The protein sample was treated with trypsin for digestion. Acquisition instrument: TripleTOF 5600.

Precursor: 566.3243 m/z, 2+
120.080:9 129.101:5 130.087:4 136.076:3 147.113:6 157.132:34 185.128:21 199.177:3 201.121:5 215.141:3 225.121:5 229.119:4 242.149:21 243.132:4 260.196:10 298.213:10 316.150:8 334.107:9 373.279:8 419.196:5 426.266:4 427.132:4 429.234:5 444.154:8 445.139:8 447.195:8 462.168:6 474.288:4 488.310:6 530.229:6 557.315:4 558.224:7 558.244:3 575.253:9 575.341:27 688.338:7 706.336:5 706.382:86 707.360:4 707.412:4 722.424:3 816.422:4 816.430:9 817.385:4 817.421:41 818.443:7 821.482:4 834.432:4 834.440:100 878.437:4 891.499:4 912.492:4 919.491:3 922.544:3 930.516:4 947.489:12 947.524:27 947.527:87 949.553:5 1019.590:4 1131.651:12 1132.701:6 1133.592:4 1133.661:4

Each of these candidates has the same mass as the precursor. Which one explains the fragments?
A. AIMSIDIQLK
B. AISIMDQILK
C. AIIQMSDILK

C
In terms of matched b and y ions, the counts are 4 for A, 5 for B and 12 for C.

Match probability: 99%
Ion assignments:
- 834.440: y7
- 706.382: y6
- 817.421: y7-NH3
- 157.132: a2
- 575.341: y5
- 947.524: y8
- 185.128: b2
- 242.149: int. IQ
- 1131.651: precursor
- 260.196: y2
- 298.213: b3
- 816.430: y7-H2O
- 334.107: int. MSD
- 373.279: y3
- 447.195: int. MSDI
- 316.150: int. SDI
- 147.113: y1
- 488.310: y4
- 462.168: int. QMSD
- 129.101: y1-H2O
- 429.234: int. SDIL
- 557.315: b5
- 130.087: y1-NH3
- 229.119: int. DI
- 426.266: b4